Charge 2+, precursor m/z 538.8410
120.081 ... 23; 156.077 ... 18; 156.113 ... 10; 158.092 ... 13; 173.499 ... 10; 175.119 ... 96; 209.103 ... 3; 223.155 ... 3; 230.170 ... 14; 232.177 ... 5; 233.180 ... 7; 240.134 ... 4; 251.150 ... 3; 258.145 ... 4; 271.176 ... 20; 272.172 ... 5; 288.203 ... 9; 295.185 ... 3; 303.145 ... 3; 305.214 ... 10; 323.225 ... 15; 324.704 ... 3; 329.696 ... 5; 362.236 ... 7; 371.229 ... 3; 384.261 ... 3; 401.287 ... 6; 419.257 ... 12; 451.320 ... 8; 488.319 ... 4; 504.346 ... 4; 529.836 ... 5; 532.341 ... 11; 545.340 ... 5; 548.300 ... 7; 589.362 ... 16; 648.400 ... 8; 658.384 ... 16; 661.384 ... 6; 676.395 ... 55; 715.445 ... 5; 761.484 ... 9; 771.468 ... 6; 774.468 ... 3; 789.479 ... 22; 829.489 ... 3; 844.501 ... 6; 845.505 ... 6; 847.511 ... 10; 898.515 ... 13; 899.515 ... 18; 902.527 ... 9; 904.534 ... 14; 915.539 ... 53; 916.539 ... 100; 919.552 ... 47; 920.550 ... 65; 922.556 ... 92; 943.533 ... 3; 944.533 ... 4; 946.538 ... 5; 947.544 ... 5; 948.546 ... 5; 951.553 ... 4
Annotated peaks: 175.119 is y1 +R, 288.203 is y2 +L, 401.287 is y3 +L, 488.319 is y4 +S, 545.340 is y5 +G, 419.257 is b1 +[TMTpro]-N, 532.341 is b2 +I, 589.362 is b3 +G, 676.395 is b4 +S, 789.479 is b5 +L, 158.092 is y1-NH3, 271.176 is y2-NH3, 384.261 is y3-NH3, 658.384 is b4-H2O, 771.468 is b5-H2O, 504.346 is a2, 648.400 is a4, 761.484 is a5, 529.836 is p-H2O^2, 240.134 is internal IGS-H2O, 258.145 is internal IGS, 371.229 is internal IGSL, 305.214 is tag ion
ID: [TMTpro]-NIGSLLR, tentative / [TMTpro]-NIGSIIR, tentative
Precursor neutral mass: 1075.667 Da

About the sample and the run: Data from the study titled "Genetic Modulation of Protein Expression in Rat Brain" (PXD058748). Biological source: Rattus norvegicus. Sample conditions: material: whole brain. Digestion of the proteins employed trypsin. Recorded with HCD fragmentation (instrument: Orbitrap Fusion).